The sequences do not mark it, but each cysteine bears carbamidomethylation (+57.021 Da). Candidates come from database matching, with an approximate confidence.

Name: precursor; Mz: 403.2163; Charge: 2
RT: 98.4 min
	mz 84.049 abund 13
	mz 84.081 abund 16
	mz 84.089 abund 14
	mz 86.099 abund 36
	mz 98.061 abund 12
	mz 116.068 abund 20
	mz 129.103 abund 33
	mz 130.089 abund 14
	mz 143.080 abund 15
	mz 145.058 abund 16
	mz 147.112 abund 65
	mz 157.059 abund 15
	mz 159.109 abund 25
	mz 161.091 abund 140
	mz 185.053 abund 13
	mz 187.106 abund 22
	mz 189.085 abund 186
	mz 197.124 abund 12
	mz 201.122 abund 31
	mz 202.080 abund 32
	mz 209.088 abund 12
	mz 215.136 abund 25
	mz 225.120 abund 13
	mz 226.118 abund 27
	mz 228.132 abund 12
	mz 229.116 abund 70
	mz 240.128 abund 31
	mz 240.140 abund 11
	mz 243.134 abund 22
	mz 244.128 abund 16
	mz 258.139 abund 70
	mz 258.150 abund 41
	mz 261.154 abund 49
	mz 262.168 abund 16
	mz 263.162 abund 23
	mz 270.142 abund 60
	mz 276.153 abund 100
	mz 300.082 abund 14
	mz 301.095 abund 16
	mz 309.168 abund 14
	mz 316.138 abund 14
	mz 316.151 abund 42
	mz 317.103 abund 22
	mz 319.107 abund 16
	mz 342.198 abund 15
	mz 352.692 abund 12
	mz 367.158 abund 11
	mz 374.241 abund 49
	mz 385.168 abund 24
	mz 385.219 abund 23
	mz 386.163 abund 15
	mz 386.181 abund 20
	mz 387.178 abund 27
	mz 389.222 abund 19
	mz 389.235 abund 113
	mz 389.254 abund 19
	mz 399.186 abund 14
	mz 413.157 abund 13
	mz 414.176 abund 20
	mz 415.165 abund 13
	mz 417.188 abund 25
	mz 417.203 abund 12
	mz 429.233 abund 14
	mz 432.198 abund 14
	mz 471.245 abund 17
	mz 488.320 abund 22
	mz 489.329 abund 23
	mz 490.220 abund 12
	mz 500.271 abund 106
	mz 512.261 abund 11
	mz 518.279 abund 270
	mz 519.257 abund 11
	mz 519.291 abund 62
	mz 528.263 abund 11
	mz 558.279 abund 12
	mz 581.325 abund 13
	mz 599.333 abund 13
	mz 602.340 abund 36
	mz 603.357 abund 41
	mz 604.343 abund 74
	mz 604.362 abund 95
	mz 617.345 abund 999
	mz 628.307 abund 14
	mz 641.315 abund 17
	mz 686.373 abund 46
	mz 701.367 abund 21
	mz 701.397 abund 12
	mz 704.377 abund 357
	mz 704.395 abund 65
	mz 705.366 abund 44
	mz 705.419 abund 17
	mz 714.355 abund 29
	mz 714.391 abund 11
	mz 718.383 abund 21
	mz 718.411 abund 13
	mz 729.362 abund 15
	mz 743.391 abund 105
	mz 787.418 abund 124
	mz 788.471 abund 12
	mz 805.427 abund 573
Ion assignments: 147.112 = y1 +K, 276.153 = y2 +E, 389.235 = y3 +I, 518.279 = y4 +E, 617.345 = y5 +V, 704.377 = y6 +S, 352.692 = y6^2+, 189.085 = b2 +TS, 417.188 = b4 +VE, 258.139 = y2-18, 500.271 = y4-18, 599.333 = y5-18, 686.373 = y6-18, 270.142 = b3-18, 399.186 = b4-18, 512.261 = b5-18, 641.315 = b6-18, 161.091 = a2, 805.427 = prec, 187.106 = int(SV), 201.122 = int(VE-28), 215.136 = int(EI-28), 225.120 = int(EI-18), 229.116 = int(VE), 243.134 = int(EI), 342.198 = int(VEI), 429.233 = int(SVEI), 471.245 = int(VEIE), 84.081 = immonium K-17
Suggested sequence: TSVEIEK, 99%
Theoretical neutral mass: 804.4229 Da | Explained intensity: 65% | Protein: Beta sliding clamp (dnaN, O25242) | Position in protein: 302-308 | Observed mass: 804.418 Da | Order not shown by the fragments: none

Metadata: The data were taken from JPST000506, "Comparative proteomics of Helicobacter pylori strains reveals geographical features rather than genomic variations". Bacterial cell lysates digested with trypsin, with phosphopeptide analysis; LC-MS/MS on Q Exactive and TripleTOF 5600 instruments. Conditions of this sample: organism: Helicobacter pylori. Digested with trypsin.